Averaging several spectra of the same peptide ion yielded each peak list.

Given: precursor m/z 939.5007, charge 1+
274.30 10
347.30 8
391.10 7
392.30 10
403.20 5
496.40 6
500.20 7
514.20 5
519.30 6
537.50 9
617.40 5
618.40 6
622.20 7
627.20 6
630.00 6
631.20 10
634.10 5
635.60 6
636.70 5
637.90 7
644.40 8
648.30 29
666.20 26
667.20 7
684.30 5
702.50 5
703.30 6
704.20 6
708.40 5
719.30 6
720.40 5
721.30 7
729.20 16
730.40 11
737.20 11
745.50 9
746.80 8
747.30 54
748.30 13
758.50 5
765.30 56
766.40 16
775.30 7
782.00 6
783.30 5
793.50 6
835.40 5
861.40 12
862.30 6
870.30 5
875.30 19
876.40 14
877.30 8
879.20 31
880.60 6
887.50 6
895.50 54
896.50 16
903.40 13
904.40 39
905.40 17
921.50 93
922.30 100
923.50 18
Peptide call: GHTIQEVR
Est. probability: 99%
Modified residues: none
Matched intensity: 34%
From protein: Peptide chain release factor RF3 (prfC, P0A7I4)
Ions assigned: 274.30 -> y2; 644.40 -> y5; 745.50 -> y6; 666.20 -> b6; 765.30 -> b7; 648.30 -> b6-H2O; 747.30 -> b7-H2O; 921.50 -> prec-H2O; 667.20 -> b6 iso1; 748.30 -> b7-H2O iso1; 766.40 -> b7 iso1

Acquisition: The sample originates from Escherichia coli. MS/MS fragmentation: CID. Fragment m/z values are accurate only to about 0.5.